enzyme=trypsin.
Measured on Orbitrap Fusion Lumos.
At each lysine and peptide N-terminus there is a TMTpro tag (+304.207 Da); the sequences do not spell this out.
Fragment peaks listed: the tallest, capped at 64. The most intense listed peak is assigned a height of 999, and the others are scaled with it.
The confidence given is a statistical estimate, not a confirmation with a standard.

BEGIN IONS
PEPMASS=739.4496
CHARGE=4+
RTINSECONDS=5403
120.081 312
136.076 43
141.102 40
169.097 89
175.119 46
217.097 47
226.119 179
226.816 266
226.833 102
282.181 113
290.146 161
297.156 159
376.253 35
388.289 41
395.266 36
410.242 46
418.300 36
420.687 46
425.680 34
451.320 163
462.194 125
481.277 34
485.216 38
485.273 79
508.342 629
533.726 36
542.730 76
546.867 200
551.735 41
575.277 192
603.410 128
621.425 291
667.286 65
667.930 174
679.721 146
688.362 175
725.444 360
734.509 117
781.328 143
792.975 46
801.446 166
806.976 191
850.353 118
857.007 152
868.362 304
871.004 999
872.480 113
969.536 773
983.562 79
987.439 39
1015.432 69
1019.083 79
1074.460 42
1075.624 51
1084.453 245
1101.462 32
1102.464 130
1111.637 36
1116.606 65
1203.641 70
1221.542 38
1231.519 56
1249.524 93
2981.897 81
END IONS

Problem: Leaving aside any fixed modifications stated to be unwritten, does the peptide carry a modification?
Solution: No, none.

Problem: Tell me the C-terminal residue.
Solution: K, that is, lysine.

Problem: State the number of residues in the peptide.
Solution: 18 residues in total.

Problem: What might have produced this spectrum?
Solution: LIEKIEDYQPQALAILGK, high, 99%

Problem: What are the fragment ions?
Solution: 871.004: b9^2+ | 508.342: y2 | 725.444: b7^2+ | 621.425: y3 | 546.867: b4^2+ | 806.976: b8^2+ | 667.930: b6^2+ | 451.320: y1 | 297.156: internal-PQA | 603.410: b5^2+ | 734.509: y4 | 983.562: b11^2+ | 1019.083: b12^2+ | 1075.624: b13^2+ | 410.242: internal-PQAL | 136.076: imm. Y | 418.300: b1 | 481.277: internal-PQALA

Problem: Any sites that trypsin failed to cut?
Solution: Cleavage was missed after K4, for a total of 1.